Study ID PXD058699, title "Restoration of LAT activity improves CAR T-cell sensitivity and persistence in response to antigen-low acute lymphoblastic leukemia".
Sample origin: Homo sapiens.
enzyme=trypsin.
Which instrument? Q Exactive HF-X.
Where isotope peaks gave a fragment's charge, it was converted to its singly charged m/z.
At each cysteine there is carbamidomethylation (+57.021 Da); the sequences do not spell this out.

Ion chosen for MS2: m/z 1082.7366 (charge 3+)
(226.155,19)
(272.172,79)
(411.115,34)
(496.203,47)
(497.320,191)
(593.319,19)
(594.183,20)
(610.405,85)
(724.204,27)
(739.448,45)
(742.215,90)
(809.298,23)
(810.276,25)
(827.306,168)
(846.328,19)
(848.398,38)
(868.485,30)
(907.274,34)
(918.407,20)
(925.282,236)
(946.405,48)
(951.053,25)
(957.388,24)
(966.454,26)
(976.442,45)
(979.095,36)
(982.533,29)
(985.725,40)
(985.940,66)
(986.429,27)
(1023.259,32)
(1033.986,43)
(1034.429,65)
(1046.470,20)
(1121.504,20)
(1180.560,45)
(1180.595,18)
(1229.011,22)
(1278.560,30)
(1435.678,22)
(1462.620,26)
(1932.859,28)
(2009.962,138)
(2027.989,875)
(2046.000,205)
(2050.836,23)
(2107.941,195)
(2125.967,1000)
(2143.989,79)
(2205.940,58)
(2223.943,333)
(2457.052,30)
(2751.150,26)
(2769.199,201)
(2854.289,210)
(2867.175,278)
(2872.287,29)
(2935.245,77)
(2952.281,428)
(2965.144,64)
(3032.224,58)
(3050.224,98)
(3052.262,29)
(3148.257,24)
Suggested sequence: IS(+79.97)DS(+79.97)ESEDPPRNQAS(+79.97)DS(+79.97)ENEELPKPR
Match probability: 45%
Other contenders: IS(+79.97)DSES(+79.97)EDPPRNQAS(+79.97)DS(+79.97)ENEELPKPR (prob. 35%); ISDS(+79.97)ES(+79.97)EDPPRNQAS(+79.97)DS(+79.97)ENEELPKPR (prob. 10%)
Localization is not certain.
Protein match: Protein IWS1 homolog (IWS1, Q96ST2) | Protein positions: 273-298 | Precursor neutral mass: 3245.188 Da
Ions assigned for the first candidate:
y2: 272.172
y4: 497.320
internal PPRNQ: 593.319
b5-H3PO4: 594.183
y5: 610.405
y6: 739.448
y7: 868.485
b8-H3PO4: 925.282
y8: 982.533
b8: 1023.259
y10-H3PO4: 1180.595
y12-H3PO4: 1462.620
y18-H3PO4: 2125.967
y18-H2O: 2205.940
y18: 2223.943
y21-H3PO4: 2457.052